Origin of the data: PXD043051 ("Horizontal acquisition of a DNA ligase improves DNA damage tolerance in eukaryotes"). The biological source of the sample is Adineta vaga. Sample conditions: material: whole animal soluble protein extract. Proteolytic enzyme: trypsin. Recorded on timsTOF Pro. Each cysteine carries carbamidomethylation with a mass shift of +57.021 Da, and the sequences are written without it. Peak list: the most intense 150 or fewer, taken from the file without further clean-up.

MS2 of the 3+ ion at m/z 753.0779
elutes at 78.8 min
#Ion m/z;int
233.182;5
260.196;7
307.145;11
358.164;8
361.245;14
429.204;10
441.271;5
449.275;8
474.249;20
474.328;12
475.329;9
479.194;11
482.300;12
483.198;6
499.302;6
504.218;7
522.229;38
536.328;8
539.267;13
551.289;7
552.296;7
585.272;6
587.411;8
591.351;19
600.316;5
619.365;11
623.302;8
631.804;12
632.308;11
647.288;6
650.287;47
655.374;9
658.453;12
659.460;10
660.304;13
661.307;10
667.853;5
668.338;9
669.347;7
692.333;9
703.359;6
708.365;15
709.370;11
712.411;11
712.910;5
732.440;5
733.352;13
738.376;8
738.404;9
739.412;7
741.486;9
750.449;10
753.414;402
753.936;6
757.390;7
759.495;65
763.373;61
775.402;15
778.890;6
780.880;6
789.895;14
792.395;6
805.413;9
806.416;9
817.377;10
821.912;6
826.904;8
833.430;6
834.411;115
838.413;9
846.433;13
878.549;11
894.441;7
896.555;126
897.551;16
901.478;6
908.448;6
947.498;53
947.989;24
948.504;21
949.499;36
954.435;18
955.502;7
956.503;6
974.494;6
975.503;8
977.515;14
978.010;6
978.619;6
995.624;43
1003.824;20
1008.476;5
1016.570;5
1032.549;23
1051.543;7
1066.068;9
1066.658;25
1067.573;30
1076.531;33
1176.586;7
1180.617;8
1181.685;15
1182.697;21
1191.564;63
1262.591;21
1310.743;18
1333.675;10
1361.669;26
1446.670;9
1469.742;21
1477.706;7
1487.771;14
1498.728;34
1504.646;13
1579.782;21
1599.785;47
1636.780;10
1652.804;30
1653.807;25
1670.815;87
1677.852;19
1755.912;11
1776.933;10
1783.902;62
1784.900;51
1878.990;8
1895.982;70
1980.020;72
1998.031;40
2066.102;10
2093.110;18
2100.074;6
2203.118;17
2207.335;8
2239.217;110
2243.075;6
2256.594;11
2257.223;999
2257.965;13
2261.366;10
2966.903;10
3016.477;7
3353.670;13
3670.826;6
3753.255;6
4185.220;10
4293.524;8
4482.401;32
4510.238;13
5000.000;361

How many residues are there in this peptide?
20 residues long.

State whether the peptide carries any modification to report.
No modification to report.

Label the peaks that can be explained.
2257.223 precursor, 896.555 y8, 834.411 b7, 1670.815 b15, 1980.020 b18-H2O, 759.495 y7, 1191.564 b10, 1783.902 b16, 763.373 b6, 947.498 b8, 1784.900 b16 isotope, 1599.785 b14, 650.287 b5, 995.624 y9, 1998.031 b18, 522.229 b4, 1498.728 b13, 1076.531 b9, 1652.804 b15-H2O, 1361.669 b12, 1653.807 b15-H2O isotope, 1066.658 y10, 1182.697 y11 isotope, 1262.591 b11, 948.504 b8 isotope, 474.249 b8++, 591.351 y11++, 2093.110 b19-H2O, 1310.743 y12, 897.551 y8 isotope, 1181.685 y11, 361.245 y3, 658.453 y6, 474.328 y4, 631.804 b11++, 1755.912 a16, 632.308 b11++ isotope, 878.549 y8-H2O, 712.411 y13++, 1333.675 a12, 817.377 b7-NH3, 659.460 y6 isotope, 741.486 y7-H2O, 806.416 a7, 1878.990 b17-H2O, 826.904 b15-H2O++, 587.411 y5, 260.196 y2, 504.218 b4-H2O, 712.910 y13++ isotope

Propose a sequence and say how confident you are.
RYSDQLALEDAVHTAILTLK 99%

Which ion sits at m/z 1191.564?
The m/z 1191.564 peak is b10, meaning the first 10 residues (RYSDQLALED), charge 1+.

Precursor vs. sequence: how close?
Theory gives m/z 753.0777; the error is then +0.2 ppm.

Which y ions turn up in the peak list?
y2, y3, y4, y5, y6, y7, y8, y9, y10, y11, y12 and y13.

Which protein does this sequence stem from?
Proteasome subunit alpha type-2 (EDS130_LOCUS3638, A0A813R3S1, Adineta ricciae), residues 250 to 269; number of other genes with the same peptide: 8.